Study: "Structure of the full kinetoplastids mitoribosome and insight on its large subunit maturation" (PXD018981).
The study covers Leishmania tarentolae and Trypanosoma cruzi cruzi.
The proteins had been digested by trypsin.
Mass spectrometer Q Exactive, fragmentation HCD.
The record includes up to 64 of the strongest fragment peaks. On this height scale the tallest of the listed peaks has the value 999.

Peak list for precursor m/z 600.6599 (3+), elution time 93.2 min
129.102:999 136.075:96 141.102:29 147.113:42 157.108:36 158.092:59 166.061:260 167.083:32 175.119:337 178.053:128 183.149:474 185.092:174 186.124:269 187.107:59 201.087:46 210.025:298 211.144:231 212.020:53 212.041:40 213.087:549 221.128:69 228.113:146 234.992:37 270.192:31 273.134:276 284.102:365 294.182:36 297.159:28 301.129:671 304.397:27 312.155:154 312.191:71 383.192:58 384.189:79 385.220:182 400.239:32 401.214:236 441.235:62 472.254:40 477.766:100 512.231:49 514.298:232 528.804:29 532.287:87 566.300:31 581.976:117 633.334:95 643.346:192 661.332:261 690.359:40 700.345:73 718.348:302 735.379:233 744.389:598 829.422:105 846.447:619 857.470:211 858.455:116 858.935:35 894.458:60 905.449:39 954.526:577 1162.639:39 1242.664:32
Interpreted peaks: 175.119 y1, 401.214 y3, 514.298 y4, 643.346 y5, 744.389 y6, 857.470 y7, 954.526 y8, 477.766 y8++, 270.192 b2, 385.220 b3, 532.287 b4, 661.332 b5, 718.348 b6, 846.447 b7, 472.254 b8++, 157.108 y1-H2O, 158.092 y1-NH3, 384.189 y3-NH3, 700.345 b6-H2O, 829.422 b7-NH3, 633.334 a5, 690.359 a6, 294.182 internal-PLT-H2O, 312.191 internal-PLT, 441.235 internal-PLTE
Leading candidate: RLDFEGKPLTELPER (secure, 99%)
Monoisotopic mass: 1798.9577 Da
Precursor error: +0.1 ppm
Matched intensity: 42%
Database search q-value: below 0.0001
From protein: Uncharacterized protein (LtaPh_3662100, A0A640KXH3)
Species: Leishmania tarentolae
Measured neutral mass: 1798.958 Da